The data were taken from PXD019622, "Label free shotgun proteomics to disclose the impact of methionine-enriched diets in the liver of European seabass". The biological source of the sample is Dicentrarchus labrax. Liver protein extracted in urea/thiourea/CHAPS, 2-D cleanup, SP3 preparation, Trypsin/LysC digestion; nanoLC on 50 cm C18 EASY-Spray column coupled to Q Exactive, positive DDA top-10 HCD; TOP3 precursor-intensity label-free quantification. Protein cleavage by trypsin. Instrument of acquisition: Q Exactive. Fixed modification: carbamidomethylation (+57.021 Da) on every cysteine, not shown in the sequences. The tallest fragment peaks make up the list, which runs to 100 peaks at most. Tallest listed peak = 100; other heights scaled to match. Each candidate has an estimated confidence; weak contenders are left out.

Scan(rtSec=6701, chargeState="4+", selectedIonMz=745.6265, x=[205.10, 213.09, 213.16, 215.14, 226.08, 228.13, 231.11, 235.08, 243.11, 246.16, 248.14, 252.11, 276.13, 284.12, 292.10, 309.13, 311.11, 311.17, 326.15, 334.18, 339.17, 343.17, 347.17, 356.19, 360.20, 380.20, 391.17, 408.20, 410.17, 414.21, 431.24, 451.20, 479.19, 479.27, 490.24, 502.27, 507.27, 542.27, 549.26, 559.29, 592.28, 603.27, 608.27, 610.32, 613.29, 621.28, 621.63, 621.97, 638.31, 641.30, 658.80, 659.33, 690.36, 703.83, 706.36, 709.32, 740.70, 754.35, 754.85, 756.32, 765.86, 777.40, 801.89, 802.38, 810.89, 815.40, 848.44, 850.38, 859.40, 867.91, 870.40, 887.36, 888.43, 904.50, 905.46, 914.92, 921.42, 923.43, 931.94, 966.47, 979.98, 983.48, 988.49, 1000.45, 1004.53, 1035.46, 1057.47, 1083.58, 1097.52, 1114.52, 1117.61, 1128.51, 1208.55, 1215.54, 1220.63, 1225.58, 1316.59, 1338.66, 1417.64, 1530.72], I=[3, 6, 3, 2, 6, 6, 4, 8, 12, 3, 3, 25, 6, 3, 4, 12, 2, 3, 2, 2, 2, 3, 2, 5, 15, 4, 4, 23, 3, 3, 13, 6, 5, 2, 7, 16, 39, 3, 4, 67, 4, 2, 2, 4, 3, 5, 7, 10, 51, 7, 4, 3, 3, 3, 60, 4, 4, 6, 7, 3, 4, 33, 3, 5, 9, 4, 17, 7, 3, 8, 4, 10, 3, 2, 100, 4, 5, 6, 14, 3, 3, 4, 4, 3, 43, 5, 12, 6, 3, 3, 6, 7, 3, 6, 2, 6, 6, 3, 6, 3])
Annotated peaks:
360.20	y3 +GQR
431.24	y4 +A
502.27	y5 +A
559.29	y6 +G
706.36	y7 +F
777.40	y8 +A
848.44	y9 +A
905.46	y10 +G
1004.53	y11 +V
1117.61	y12 +L
252.11	b2 +NH
309.13	b3 +G
408.20	b4 +V
507.27	b5 +V
638.31	b6 +M
850.38	b8 +PD
921.42	b9 +A
1035.46	b10 +N
703.83	b13^2 +KEN
754.35	b14^2 +T
810.89	b15^2 +I
867.91	b16^2 +N
931.94	b17^2 +Q
621.63	b17^3
988.49	b18^2 +L
659.33	b18^3
343.17	y3-17
414.21	y4-17
542.27	y6-17
888.43	y10-17
235.08	b2-17
292.10	b3-17
391.17	b4-17
490.24	b5-17
621.28	b6-17
801.89	b15-18^2
802.38	b15-17^2
859.40	b16-17^2
923.43	b17-17^2
979.98	b18-17^2
380.20	a4
479.27	a5
205.10	internal FG
213.09	internal PD
213.16	internal LV
215.14	internal TI
228.13	internal IN
243.11	internal NQ
276.13	internal AFG
284.12	internal PDA
347.17	internal GAAF
356.19	internal INQ
621.97	b17^3 isotope
754.85	b14^2 isotope
Putative peptide: NHGVVMPDANKENTINQLVGAAFGAAGQR (0.50); or NHGVVMPDANKENTLNQLVGAAFGAAGQR (0.50)
I/L variants: identical fragment masses.